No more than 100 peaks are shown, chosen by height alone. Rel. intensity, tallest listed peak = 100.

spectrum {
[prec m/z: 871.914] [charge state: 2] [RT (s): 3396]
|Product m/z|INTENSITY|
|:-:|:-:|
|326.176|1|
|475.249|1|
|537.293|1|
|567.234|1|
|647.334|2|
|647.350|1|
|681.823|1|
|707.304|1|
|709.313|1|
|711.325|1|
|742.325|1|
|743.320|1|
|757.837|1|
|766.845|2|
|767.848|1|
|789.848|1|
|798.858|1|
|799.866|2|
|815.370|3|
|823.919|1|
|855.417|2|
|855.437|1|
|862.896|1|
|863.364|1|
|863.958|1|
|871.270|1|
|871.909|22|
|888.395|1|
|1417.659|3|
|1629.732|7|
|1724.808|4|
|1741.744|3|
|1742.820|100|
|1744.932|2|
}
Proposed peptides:
#1 LPN(+0.98)GDWGFAHTAEQAK (90%)
Elemental formula: C78H111N21O25
Calculated mass: 1741.8060 Da
Explained intensity: 86%
Bond coverage: 7 of 15
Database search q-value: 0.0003
Residues whose order the peaks leave open: G4-F8, A9-H10, T11-A12, E13-A15
Fragment matches:
y4: 475.249
y6 +TA: 647.334
y8 +AH: 855.437
y13: 1417.659
y14^2+ +N(+0.98): 766.845
y15 +P: 1629.732
y15^2+: 815.370
b3 +LPN(+0.98): 326.176
b8: 888.395
b15^2+: 798.858
y14-18^2+: 757.837
b15-18^2+: 789.848
prec-18^2+: 862.896
prec^2+: 871.909
prec: 1742.820

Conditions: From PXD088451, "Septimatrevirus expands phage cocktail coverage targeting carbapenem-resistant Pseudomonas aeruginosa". The proteins were cleaved with trypsin. Data acquired on timsTOF HT.